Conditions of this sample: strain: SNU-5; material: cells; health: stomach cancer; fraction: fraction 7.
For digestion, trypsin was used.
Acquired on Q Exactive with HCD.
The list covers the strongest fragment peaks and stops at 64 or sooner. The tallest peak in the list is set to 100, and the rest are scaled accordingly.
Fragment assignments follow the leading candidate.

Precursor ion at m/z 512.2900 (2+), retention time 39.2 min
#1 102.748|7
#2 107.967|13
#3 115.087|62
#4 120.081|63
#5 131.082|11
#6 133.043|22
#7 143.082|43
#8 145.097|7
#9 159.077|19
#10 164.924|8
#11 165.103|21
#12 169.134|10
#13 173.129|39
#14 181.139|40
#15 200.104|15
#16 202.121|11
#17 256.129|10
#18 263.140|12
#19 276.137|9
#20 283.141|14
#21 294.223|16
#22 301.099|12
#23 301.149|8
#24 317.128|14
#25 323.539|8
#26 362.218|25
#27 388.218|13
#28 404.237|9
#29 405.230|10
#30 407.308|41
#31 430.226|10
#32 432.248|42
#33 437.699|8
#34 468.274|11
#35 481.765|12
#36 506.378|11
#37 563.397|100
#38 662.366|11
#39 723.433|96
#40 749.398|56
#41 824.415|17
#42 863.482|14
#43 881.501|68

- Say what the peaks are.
  y5 563.397, y6 723.433, y8 881.501, a2 115.087, b2 143.082, y8-H2O++ 432.248, y3 407.308, y1 181.139, y6++ 362.218, imm C(cam) 133.043, int(GT) 159.077, y2 294.223, b3 200.104, y8-H2O 863.482, int(C[Carbamidomethyl]GV) 317.128, b4-H2O 283.141, y4 506.378, int(GT-CO) 131.082, b4 301.149

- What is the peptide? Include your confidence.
  AAGTC[Carbamidomethyl]GVLLR[Label:13C(6)]
Assignment confidence: 99%
Also possible: -

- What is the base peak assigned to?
  The signal at m/z 563.397 is annotated y5: the last 5 residues (GVLLR), charge 1+.

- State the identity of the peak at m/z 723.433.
  You are looking at y6 at m/z 723.433, which corresponds to the last 6 residues (CGVLLR), charge 1+.